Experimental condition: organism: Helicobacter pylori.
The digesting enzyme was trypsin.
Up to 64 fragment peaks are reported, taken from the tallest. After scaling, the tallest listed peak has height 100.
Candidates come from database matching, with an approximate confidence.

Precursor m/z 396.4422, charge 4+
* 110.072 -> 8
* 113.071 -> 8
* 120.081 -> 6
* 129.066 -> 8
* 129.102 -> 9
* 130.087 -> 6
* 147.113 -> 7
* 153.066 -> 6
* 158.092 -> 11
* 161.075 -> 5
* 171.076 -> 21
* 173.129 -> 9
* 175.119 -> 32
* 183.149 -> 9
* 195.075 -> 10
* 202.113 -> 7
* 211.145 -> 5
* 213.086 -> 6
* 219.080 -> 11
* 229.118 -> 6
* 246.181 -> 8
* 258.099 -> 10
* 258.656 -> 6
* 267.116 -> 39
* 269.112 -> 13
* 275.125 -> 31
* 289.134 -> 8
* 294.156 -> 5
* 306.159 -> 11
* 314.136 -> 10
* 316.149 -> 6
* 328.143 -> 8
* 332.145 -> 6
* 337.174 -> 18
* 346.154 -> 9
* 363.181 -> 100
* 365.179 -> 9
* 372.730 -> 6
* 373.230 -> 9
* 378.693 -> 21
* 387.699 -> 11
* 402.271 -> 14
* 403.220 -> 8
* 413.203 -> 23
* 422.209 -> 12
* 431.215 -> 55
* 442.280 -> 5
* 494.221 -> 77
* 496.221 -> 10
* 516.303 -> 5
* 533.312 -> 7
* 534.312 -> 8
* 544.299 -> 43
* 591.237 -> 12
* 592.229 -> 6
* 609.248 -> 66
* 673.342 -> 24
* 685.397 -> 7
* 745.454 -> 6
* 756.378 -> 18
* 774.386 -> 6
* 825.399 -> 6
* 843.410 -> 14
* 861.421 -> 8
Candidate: HHGVIETSLDMGMR [99%]
Modifications: none
Chemical formula: C65H107N21O21S2
Theoretical neutral mass: 1581.7392 Da
Backbone bonds with an ion: 12 of 13
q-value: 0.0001
From protein: Small ribosomal subunit protein bS6 (rpsF, P56013)
Organism: Helicobacter pylori
Peak labels:
175.119 y1 +R
306.159 y2 +M
363.181 y3 +G
494.221 y4 +M
609.248 y5 +D
275.125 b2 +HH
332.145 b3 +G
431.215 b4 +V
544.299 b5 +I
673.342 b6 +E
337.174 b6²⁺
774.386 b7 +T
387.699 b7²⁺
861.421 b8 +S
158.092 y1-NH3
289.134 y2-NH3
346.154 y3-NH3
591.237 y5-H2O
314.136 b3-H2O
413.203 b4-H2O
756.378 b7-H2O
378.693 b7-H2O²⁺
843.410 b8-H2O
422.209 b8-H2O²⁺
403.220 a4
516.303 a5
229.118 int(LD)
294.156 int(HGV)
316.149 int(SLD)
110.072 imm. H